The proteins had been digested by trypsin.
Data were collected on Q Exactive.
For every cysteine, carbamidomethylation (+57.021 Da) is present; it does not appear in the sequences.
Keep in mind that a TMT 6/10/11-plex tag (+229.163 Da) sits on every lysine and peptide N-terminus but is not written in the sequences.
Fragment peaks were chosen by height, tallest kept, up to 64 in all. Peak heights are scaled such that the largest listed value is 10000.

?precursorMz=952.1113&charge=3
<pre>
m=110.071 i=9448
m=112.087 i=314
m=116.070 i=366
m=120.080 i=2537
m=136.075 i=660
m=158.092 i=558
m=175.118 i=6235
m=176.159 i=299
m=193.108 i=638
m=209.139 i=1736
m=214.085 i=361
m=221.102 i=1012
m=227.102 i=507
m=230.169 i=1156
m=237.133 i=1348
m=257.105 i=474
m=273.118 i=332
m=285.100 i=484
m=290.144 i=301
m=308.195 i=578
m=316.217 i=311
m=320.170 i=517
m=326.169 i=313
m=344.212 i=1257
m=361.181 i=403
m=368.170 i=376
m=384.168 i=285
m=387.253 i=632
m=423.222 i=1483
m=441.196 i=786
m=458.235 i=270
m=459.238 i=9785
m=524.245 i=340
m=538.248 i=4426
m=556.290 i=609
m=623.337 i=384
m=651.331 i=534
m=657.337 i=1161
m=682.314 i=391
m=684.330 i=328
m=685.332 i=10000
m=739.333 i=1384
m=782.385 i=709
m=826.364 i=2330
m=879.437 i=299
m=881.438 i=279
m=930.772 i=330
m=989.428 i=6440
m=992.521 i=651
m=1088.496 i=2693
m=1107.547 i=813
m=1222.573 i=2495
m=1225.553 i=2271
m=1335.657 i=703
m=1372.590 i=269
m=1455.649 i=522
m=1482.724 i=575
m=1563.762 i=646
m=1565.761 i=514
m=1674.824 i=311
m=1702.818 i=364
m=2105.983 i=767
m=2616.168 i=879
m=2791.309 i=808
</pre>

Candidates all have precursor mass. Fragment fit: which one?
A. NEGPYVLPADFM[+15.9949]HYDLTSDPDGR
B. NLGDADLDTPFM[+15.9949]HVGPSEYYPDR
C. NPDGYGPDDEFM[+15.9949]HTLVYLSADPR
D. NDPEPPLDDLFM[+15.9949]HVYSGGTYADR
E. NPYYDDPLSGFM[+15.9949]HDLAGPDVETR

D

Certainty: high, 99%
Peak labels: y1 (175.118) | y2 (290.144) | y3 (361.181) | y4 (524.245) | y6 (682.314) | y7 (739.333) | y8 (826.364) | y9 (989.428) | y10 (1088.496) | y11 (1225.553) | y12 (1372.590) | b1 (344.212) | b2 (459.238) | b3 (556.290) | b4 (685.332) | b5 (782.385) | b6 (879.437) | b7 (992.521) | b8 (1107.547) | b9 (1222.573) | b10 (1335.657) | b11 (1482.724) | y1-NH3 (158.092) | y2-NH3 (273.118) | y13-CH4SO (1455.649) | y19-CH4SO (2105.983) | b12-CH4SO (1565.761) | b13-CH4SO (1702.818) | a1 (316.217) | a4 (657.337) | precursor-CH4SO 3+ (930.772) | HV-CO internal (209.139) | PE internal (227.102) | HV internal (237.133) | M[+15.9949]H-CO internal (257.105) | M[+15.9949]H internal (285.100) | PPL internal (308.195) | PLD internal (326.169) | M[+15.9949]HV internal (384.168) | PPLD internal (423.222) | PLDD internal (441.196) | PPLDD internal (538.248) | PPLDDL internal (651.331) | Imm-H (110.071) | Imm-R-NH3 (112.087) | Imm-F (120.080) | Imm-Y (136.075) | intact tag (230.169)